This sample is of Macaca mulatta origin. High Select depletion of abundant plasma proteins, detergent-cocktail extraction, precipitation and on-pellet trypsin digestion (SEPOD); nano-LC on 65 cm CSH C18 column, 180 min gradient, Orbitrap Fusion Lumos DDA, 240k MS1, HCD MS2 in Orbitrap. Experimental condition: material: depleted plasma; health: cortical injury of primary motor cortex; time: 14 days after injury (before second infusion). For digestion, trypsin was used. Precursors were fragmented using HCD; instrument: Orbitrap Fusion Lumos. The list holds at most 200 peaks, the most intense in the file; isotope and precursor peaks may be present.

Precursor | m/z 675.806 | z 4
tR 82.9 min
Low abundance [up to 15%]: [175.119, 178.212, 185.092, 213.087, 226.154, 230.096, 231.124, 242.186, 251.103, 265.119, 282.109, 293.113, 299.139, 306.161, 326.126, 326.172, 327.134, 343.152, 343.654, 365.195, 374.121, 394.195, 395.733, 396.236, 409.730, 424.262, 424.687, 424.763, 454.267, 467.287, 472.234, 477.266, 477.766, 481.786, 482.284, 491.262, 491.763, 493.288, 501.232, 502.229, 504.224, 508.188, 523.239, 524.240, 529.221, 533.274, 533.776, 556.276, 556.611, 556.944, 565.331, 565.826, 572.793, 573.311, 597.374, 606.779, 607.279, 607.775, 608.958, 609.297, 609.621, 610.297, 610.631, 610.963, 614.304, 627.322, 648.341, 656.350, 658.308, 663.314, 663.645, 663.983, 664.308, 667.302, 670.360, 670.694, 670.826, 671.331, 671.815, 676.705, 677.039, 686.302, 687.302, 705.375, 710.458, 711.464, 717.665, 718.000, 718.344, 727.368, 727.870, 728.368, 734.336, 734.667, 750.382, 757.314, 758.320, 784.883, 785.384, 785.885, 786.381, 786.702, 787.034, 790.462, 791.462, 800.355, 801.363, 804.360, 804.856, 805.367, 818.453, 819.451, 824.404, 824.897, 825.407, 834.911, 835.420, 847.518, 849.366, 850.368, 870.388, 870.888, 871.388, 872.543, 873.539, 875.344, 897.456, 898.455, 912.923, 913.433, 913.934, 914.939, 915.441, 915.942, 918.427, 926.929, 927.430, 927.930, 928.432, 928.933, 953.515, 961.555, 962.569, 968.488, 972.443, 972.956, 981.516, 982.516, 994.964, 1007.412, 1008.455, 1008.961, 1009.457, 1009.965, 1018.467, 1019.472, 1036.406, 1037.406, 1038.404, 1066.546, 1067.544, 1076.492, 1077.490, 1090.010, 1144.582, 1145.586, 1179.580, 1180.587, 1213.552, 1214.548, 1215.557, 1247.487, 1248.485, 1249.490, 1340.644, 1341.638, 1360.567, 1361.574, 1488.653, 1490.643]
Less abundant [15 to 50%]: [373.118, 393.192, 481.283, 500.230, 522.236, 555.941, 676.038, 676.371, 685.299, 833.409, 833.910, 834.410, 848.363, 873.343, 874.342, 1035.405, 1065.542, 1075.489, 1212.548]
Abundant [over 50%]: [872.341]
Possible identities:
  C(+39.99)SLRPC(+57.02)DYPDIKHGGLYYESMR (prob. 0.70)
Neutral mass: 2699.195 Da
Peak labels: y1 (175.12) | internal PD-CO (185.09) | internal PD (213.09) | internal IK (242.19) | internal YE-CO (265.12) | internal YE (293.11) | internal YY-CO (299.14) | y2 (306.16) | internal PDI (326.17) | internal YY (327.13) | y5++ (343.15) | y5++ 13C (343.65) | internal HGGL (365.20) | internal PC(+57.02)D (373.12) | internal PC(+57.02)D 13C (374.12) | y3 (393.19) | y3 13C (394.20) | y6++ (424.69) | internal PDIK (454.27) | a4 (472.23) | b4 (500.23) | b4 13C (501.23) | y4-H2O (504.22) | y4 (522.24) | y4 13C (523.24) | y4 13C2 (524.24) | internal RPC(+57.02)D (529.22) | y14+++ (555.94) | y14+++ 13C (556.28) | y14+++ 13C2 (556.61) | y14+++ 13C3 (556.94) | y10++ (606.78) | y10++ 13C (607.28) | y10++ 13C2 (607.78) | y15+++ (610.30) | y15+++ 13C (610.63) | y15+++ 13C2 (610.96) | y11++ (670.83) | y11++ 13C (671.33) | y5 (685.30) | y5 13C (686.30) | y5 13C2 (687.30) | y12++ (727.37) | y12++ 13C (727.87) | y12++ 13C2 (728.37) | y18+++ (734.34) | y18+++ 13C (734.67) | b6 (757.31) | b6 13C (758.32) | y13++ (784.88) | y13++ 13C (785.38) | y13++ 13C2 (785.89) | y13++ 13C3 (786.38) | b13-H2O++ (804.36) | b13-NH3++ (804.86) | y14-H2O++ (824.40) | y14++ (833.41) | y14++ 13C (833.91) | y14++ 13C2 (834.41) | y14++ 13C3 (834.91) | y6 (848.36) | y6 13C (849.37) | y6 13C2 (850.37) | b15++ (870.39) | b15++ 13C (870.89) | b15++ 13C2 (871.39) | b7 (872.34) | b7 13C (873.34) | b7 13C2 (874.34) | b7 13C3 (875.34) | y15++ (914.94) | y15++ 13C (915.44) | y15++ 13C2 (915.94) | b16++ (926.93) | b16++ 13C (927.43) | b16++ 13C2 (927.93) | b16++ 13C3 (928.43) | a8 (1007.41) | b17++ (1008.46) | b17++ 13C (1008.96) | b17++ 13C2 (1009.46) | b17++ 13C3 (1009.97) | y8 (1018.47) | y8 13C (1019.47) | b8 (1035.41) | b8 13C (1036.41) | b8 13C2 (1037.41) | b8 13C3 (1038.40) | y9 (1075.49) | y9 13C (1076.49) | y9 13C2 (1077.49) | y10 (1212.55) | y10 13C (1213.55) | y10 13C2 (1214.55) | y10 13C3 (1215.56) | b10 (1247.49) | b10 13C (1248.49) | b10 13C2 (1249.49) | y11 (1340.64) | y11 13C (1341.64) | b11 (1360.57) | b11 13C (1361.57) | b12 (1488.65)